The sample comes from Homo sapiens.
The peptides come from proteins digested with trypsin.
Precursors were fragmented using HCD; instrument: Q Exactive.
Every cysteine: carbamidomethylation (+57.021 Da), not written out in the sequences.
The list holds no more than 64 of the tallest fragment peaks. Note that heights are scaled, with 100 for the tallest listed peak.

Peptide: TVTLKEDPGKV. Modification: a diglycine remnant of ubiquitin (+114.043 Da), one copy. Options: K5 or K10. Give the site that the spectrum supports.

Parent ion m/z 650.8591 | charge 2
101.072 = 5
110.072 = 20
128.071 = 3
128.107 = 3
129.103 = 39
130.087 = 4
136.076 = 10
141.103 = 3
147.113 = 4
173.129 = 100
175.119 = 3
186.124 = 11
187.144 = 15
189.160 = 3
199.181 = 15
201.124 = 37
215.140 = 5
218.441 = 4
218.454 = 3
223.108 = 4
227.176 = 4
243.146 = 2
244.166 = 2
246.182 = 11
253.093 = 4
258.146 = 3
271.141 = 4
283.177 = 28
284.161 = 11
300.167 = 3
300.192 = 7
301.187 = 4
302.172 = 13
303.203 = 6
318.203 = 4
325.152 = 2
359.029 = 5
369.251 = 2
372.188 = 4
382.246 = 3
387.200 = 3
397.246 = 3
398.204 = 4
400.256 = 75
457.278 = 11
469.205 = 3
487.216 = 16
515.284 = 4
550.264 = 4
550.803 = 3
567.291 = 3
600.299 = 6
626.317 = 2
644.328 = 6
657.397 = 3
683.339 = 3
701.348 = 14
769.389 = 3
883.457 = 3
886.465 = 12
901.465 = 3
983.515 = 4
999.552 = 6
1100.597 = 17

The site that agrees with y2 at 246.182, y4 at 400.256 and y6 at 644.328 is K5 and not K10. Modification site K5, peptide TVTLK(+114.04)EDPGKV.

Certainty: 99%
Matched peaks: a2 = 173.129, int GK = 186.124, int TL-CO = 187.144, b2 = 201.124, int TL = 215.140, y2 = 246.182, y5++ = 258.146, int PGK = 283.177, b3-H2O = 284.161, b3 = 302.172, y3 = 303.203, int K(+114.04)E = 372.188, y4-H2O = 382.246, b4-H2O = 397.246, int DPGK = 398.204, y4 = 400.256, int TLK(+114.04) = 457.278, int K(+114.04)ED-H2O = 469.205, int K(+114.04)ED = 487.216, y5 = 515.284, y9++ = 550.803, int LK(+114.04)ED = 600.299, y6-H2O = 626.317, y6 = 644.328, b5 = 657.397, b7-H2O = 883.457, y7 = 886.465, b7 = 901.465, y8 = 999.552, y9 = 1100.597